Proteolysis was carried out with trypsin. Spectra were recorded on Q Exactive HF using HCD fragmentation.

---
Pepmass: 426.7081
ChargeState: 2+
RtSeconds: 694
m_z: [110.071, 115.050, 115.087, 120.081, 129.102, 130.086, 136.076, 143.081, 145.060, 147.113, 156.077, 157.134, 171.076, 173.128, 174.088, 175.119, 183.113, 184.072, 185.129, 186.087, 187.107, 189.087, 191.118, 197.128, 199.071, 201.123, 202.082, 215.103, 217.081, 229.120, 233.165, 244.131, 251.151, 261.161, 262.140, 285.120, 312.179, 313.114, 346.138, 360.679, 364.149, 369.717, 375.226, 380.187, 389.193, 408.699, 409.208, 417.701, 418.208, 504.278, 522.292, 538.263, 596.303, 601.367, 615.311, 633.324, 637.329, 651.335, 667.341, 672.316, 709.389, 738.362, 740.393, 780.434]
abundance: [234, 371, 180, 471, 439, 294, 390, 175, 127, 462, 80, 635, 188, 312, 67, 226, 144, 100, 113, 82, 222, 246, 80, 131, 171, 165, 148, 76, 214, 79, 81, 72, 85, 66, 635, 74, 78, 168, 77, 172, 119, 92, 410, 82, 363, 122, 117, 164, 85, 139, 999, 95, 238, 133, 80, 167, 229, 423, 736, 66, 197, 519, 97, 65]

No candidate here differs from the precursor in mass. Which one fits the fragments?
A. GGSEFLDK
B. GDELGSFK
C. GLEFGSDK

Selected: A, GGSEFLDK. Count the b and y ions that match: 8 for A, 1 for B and 2 for C.

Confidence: 99%
Peak identities:
115.050 → b_2+
120.081 → imm F
129.102 → y_1-H2O+
130.086 → y_1-NH3+
145.060 → int GS
147.113 → y_1+
174.088 → a_3+
184.072 → b_3-H2O+
189.087 → int SE-CO
199.071 → int SE-H2O
201.123 → int LD-CO
202.082 → b_3+
217.081 → int SE
229.120 → int LD
233.165 → int FL-CO
244.131 → y_2-H2O+
261.161 → int FL
262.140 → y_2+
313.114 → b_4-H2O+
346.138 → int SEF-H2O
360.679 → y_6-H2O++
364.149 → int SEF
375.226 → y_3+
389.193 → y_7-H2O++
417.701 → prec-H2O++
504.278 → y_4-H2O+
522.292 → y_4+
633.324 → y_5-H2O+
651.335 → y_5+
738.362 → y_6+